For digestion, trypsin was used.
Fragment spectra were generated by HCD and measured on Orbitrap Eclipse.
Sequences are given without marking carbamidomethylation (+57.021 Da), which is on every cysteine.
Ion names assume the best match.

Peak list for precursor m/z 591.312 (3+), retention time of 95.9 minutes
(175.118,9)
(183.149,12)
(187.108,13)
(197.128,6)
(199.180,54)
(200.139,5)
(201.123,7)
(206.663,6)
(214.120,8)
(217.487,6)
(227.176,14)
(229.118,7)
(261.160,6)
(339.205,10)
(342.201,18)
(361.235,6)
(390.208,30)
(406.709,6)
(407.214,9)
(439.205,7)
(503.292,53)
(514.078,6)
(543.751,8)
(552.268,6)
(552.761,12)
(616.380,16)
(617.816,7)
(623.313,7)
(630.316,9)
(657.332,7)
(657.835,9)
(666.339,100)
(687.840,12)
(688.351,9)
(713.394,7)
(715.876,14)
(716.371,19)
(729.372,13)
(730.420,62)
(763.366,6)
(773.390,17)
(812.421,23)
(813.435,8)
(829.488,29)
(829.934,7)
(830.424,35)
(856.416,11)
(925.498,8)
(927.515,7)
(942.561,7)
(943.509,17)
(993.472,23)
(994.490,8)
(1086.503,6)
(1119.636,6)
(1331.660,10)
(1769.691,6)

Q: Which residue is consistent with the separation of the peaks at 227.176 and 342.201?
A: Observed 115.025, residue mass 115.027, matched to aspartate (D).

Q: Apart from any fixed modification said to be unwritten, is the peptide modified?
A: Negative.

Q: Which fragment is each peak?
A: {"199.180": "a2", "227.176": "b2", "339.205": "int(PLQ)", "342.201": "b3", "552.268": "y9-H2O^2+", "552.761": "y9-NH3^2+", "617.816": "y10^2+", "657.332": "y11-H2O^2+", "657.835": "y11-NH3^2+", "666.339": "y11^2+", "715.876": "y12^2+", "716.371": "y12^2+ isotope", "773.390": "y13^2+", "813.435": "b14^2+", "829.934": "y14^2+", "856.416": "y7", "993.472": "y8", "1331.660": "y11"}

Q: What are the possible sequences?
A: ILDVPLQHSDFFNVK
ID confidence: 90%
Further peaks fit a co-eluting peptide: TKGVDEVTIVNILTNR [z=3] - y1 175.118, y3 390.208, y4 503.292, y5 616.380, y6 730.420, y7 829.488, b8 830.424, b9 943.509